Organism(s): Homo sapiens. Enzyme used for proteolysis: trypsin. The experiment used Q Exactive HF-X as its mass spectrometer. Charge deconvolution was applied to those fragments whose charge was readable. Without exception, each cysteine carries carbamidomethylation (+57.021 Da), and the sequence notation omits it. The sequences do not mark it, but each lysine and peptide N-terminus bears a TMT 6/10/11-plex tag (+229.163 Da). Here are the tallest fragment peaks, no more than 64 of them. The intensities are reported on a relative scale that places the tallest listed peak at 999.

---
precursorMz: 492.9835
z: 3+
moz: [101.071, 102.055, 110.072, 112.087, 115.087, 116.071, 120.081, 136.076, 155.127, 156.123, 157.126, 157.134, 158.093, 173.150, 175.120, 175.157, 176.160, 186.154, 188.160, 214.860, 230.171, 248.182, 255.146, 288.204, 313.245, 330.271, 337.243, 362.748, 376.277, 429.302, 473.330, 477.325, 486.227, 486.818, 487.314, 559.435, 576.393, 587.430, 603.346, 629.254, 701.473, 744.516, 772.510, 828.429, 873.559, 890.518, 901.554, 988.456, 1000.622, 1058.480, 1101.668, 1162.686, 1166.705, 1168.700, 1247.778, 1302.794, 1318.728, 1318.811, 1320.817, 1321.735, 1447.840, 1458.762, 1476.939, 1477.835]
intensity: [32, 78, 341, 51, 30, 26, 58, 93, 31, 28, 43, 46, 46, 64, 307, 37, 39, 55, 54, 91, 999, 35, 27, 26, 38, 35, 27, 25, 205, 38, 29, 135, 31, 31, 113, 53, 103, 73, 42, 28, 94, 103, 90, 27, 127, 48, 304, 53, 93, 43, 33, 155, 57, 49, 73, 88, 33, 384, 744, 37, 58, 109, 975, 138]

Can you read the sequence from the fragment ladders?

The 3+ precursor at m/z 492.9835 corresponds to a neutral mass of 1475.929 Da.

For the y series, read from the C-terminus and start from water plus a proton (19.018):
y1 376.277: +357.259 = K(+229.16)
y2 477.325: +101.048 = T
y3 576.393: +99.068 = V
y? 890.518: +314.125 = a gap that may be Q + W (this step gives no order)
Spacing between the final y ion and MH+: 586.42 = K(+229.16) with the terminal +229.16

b series read N-terminus first; origin at a proton (1.007):
b1 587.430: +586.423 = K(+229.16) with the terminal +229.16
b2 701.473: +114.043 = N
b3 772.510: +71.037 = A
b4 901.554: +129.044 = E
b5 1000.622: +99.068 = V
b6 1101.668: +101.046 = T
End of the b ladder to MH+ - H2O: 357.26 = K(+229.16)

Matched peptide: KNAEVTK. Calculated mass: 1475.928 Da.

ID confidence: 99%
Annotated peaks:
y1	376.28
y2	477.33
y3	576.39
y6	890.52
b1	587.43
b2	701.47
b3	772.51
b4	901.55
b5	1000.62
b6	1101.67
a1	559.44
a3	744.52
a4	873.56
prec-NH3(3+)	487.31
prec	1476.94
imm. E	102.06
tag ion	230.17